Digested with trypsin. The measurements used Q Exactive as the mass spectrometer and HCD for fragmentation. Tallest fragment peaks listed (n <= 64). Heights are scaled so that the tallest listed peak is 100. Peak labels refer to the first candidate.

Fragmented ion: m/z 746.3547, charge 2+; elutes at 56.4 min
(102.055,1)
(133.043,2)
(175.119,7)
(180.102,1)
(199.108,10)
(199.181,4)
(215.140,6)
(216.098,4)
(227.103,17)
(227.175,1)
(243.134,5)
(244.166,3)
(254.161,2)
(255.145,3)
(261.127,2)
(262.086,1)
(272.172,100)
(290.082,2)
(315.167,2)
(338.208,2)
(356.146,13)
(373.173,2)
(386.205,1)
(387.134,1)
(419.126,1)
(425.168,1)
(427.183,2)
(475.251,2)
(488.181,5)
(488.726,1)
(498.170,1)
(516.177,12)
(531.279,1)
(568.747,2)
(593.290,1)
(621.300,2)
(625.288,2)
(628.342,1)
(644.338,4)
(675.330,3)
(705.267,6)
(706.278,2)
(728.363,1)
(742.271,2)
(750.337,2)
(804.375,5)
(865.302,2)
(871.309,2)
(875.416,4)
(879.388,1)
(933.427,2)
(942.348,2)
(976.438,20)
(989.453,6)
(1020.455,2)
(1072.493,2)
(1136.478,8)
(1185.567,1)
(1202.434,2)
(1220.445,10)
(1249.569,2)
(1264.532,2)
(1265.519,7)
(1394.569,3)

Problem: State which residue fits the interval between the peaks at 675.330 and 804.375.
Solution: Taking the difference yields 129.045, in agreement with glutamate (E), residue mass 129.043.

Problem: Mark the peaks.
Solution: 244.166 (y2 +PK); 475.251 (y5 +SGS); 675.330 (y7 +AE); 804.375 (y8 +E); 875.416 (y9 +A); 989.453 (y10 +N); 1136.478 (y11 +M[Oxidation]); 568.747 (y11++); 1249.569 (y12 +I); 625.288 (y12++); 243.134 (b2 +EI); 1072.493 (y11-CH4SO); 1185.567 (y12-CH4SO); 593.290 (y12-CH4SO++); 338.208 (b3-H2O); 102.055 (a1); 215.140 (a2)

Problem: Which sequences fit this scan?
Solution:
* EIIM[Oxidation]NAEAESGSPK (confidence 99%)

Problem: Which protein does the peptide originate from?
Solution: SWAN ribonucleoprotein (Q6XD56, Gallus gallus), residues 531 to 544; it is shared, with other genes numbering 1.